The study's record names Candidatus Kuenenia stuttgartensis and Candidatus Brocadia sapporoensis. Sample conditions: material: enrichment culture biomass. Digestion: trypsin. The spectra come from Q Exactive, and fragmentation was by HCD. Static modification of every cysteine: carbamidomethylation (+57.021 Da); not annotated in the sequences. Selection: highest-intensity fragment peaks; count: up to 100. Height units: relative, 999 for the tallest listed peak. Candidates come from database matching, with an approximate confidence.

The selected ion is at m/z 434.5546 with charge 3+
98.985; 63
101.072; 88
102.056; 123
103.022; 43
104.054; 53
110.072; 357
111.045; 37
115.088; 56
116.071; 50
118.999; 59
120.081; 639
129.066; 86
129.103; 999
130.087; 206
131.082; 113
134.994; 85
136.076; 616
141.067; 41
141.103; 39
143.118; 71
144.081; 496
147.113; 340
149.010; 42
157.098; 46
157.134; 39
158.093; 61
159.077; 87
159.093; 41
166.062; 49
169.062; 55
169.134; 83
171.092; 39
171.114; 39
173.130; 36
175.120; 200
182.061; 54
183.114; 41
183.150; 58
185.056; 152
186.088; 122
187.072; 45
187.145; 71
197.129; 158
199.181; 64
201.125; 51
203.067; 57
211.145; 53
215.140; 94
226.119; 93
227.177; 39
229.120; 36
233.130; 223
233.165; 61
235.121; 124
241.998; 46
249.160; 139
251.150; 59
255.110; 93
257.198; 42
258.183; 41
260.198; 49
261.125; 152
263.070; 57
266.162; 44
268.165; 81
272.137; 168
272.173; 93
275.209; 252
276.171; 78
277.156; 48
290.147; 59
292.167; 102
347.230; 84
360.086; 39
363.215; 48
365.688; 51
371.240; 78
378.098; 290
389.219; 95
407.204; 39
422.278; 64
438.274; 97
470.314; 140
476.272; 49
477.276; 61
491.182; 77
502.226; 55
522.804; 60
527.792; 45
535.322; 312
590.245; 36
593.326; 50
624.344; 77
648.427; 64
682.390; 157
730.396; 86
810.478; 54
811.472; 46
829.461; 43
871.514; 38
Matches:
- DDM(ox)LYLPYKK, 99%
Elemental formula: C60H92N12O18S; Error: +3.6 ppm; Explained intensity: 34%; Backbone bonds with an ion: 6 of 9; From protein: Hypothetical (Triheme) protein (KsCSTR_28140, Q1Q0T9); Neutral mass: 1300.642 Da; Order not shown by the fragments: D1-M3, Y5-L6
Ions assigned: 147.11 is y1+ +K; 275.21 is y2+ +K; 438.27 is y3+ +Y; 535.32 is y4+ +P; 268.17 is y4++; 811.47 is y6+ +YL; 378.10 is b3+ +DDM(ox); 491.18 is b4+ +L; 129.10 is y1-H2O+; 130.09 is y1-NH3+; 257.20 is y2-H2O+; 258.18 is y2-NH3+; 527.79 is y8-NH3++; 360.09 is b3-H2O+; 590.25 is b5-CH4SO+; 203.07 is a2+; 389.22 is internal-PYK; 104.05 is imm(M); 136.08 is imm(Y)